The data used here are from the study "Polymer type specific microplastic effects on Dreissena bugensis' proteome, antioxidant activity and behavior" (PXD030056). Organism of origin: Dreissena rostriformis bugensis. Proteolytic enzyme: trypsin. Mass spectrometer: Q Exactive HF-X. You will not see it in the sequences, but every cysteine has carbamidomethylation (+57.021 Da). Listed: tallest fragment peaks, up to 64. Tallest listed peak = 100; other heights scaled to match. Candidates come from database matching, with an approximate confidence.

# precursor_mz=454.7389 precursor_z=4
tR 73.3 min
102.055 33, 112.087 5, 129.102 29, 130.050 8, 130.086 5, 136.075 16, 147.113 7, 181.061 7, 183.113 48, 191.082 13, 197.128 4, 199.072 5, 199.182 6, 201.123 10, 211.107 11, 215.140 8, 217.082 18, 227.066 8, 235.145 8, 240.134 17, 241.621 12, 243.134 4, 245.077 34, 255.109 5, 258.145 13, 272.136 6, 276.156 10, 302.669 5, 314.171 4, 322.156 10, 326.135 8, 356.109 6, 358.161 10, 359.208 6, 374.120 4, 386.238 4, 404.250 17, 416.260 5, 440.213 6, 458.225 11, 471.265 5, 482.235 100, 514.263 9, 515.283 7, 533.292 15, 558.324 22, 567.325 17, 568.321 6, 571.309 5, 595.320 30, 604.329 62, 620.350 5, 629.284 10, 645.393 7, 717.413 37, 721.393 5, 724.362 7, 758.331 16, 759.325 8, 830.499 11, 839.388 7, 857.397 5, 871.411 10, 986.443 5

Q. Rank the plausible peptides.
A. EVDRLEDELLAEKEK, near certain

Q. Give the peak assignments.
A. 102.055 (a1), 112.087 (imm. R-NH3), 129.102 (y1-H2O), 130.086 (y1-NH3), 147.113 (y1), 201.123 (a2), 211.107 (b2-H2O), 215.140 (internal LE-CO), 217.082 (internal ED-CO), 227.066 (internal ED-H2O), 241.621 (b4-H2O^2), 243.134 (internal LE), 245.077 (internal ED), 258.145 (y2-H2O), 272.136 (internal DR), 276.156 (y2), 302.669 (y5^2), 314.171 (internal LAE), 326.135 (b3-H2O), 356.109 (internal EDE-H2O), 358.161 (internal LED), 359.208 (y6^2), 374.120 (internal EDE), 386.238 (y3-H2O), 404.250 (y3), 458.225 (internal AEKE), 471.265 (y8-H2O^2), 482.235 (b4-H2O), 514.263 (b13^3), 515.283 (y4-H2O), 533.292 (y4), 595.320 (b5-H2O), 604.329 (y5), 717.413 (y6), 724.362 (b6-H2O), 830.499 (y7), 839.388 (b7-H2O), 857.397 (b7), 986.443 (b8)

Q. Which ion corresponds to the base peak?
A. That peak, m/z 482.235, is b4-H2O: the first 4 residues (EVDR), charge 1+ after loss of water.